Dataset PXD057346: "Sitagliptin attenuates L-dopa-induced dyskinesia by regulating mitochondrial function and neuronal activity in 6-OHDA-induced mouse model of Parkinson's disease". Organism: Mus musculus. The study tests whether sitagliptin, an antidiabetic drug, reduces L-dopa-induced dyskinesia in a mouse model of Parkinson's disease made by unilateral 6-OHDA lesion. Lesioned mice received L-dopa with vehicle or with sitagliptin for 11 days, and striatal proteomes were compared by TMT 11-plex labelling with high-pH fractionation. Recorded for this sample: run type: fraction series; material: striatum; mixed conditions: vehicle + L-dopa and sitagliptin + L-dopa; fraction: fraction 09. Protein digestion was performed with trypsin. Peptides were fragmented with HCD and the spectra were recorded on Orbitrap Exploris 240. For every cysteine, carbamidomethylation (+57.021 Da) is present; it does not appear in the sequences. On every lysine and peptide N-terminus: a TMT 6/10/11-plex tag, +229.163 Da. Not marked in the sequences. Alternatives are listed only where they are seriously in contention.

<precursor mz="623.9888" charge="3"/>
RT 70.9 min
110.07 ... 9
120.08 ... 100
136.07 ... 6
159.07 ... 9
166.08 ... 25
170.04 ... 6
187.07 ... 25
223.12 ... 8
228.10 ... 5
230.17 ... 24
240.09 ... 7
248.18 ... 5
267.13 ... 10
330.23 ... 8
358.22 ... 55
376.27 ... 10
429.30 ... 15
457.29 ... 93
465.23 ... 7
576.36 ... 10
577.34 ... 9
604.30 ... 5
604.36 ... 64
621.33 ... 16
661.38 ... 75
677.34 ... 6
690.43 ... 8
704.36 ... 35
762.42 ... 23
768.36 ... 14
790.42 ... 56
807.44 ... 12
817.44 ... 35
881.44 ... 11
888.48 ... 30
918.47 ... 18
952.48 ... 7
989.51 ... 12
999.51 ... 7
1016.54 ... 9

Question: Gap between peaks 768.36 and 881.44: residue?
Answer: Subtraction gives 113.08, which matches the residue mass of leucine or isoleucine (L/I) (113.08).

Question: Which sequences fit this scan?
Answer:
1. QVFGEQALM(+15.99)RPTTF | very high

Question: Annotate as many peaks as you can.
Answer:
120.08	F immonium
159.07	int. GE-CO
166.08	y(1)+
187.07	int. GE
230.17	intact tag
267.13	y(2)+
330.23	a(1)+
358.22	b(1)+
429.30	a(2)+
457.29	b(2)+
465.23	y(4)+
576.36	a(3)+
604.30	y(5)-NH3+
604.36	b(3)+
621.33	y(5)+
661.38	b(4)+
704.36	y(6)-CH4SO+
762.42	a(5)+
768.36	y(6)+
790.42	b(5)+
817.44	y(7)-CH4SO+
881.44	y(7)+
888.48	y(8)-CH4SO+
918.47	b(6)+
952.48	y(8)+
989.51	b(7)+
1016.54	y(9)-CH4SO+

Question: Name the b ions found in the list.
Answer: b1, b2, b3, b4, b5, b6 and b7.